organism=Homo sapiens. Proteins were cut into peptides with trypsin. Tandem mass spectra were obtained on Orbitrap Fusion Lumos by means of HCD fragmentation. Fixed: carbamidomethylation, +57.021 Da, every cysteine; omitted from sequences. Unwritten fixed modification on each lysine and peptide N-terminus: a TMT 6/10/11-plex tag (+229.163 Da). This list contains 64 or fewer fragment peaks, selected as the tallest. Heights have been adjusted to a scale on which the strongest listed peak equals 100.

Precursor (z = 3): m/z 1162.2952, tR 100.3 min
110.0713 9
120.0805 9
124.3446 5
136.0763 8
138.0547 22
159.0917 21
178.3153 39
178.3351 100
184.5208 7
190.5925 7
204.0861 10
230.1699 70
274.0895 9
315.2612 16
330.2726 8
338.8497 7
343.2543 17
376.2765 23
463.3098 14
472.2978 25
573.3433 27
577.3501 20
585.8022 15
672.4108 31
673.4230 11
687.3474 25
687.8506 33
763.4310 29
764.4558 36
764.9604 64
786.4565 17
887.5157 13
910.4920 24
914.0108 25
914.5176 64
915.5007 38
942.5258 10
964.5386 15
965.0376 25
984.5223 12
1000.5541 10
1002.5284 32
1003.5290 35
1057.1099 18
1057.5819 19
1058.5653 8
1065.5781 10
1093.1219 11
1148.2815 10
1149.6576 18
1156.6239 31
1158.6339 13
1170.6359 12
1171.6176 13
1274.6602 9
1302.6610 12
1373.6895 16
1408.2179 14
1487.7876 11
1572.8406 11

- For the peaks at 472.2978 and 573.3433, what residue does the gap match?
  The two peaks differ by 101.0455; this matches threonine (T), residue mass 101.0477.

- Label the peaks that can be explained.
  376.2765: y1 +K
463.3098: y2 +S
577.3501: y3 +N
763.4310: y4 +W
910.4920: y5 +F
1057.5819: y6 +F
1170.6359: y7 +L
764.4558: y8²⁺ +K
914.0108: y11²⁺ +PSD
964.5386: y12²⁺ +T
343.2543: b1 +I
472.2978: b2 +E
573.3433: b3 +T
672.4108: b4 +V
786.4565: b5 +N
915.5007: b6 +E
1002.5284: b7 +S
1302.6610: b9 +WN
1373.6895: b10 +A
984.5223: b7-H2O
315.2612: a1
1274.6602: a9
1156.6239: precursor-NH3³⁺
120.0805: imm(F)
159.0917: imm(W)
230.1699: tag ion
764.9604: y8²⁺+i
965.0376: y12²⁺+i
1003.5290: b7+i

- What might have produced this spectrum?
  IETVNESWNALATPSDKLFFWNSK [very strong, 99%]

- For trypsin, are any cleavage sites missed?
  The count is 1, after K17.

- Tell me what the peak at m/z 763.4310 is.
  The ion observed at m/z 763.4310 is y4. It represents the last 4 residues (WNSK), charge 1+.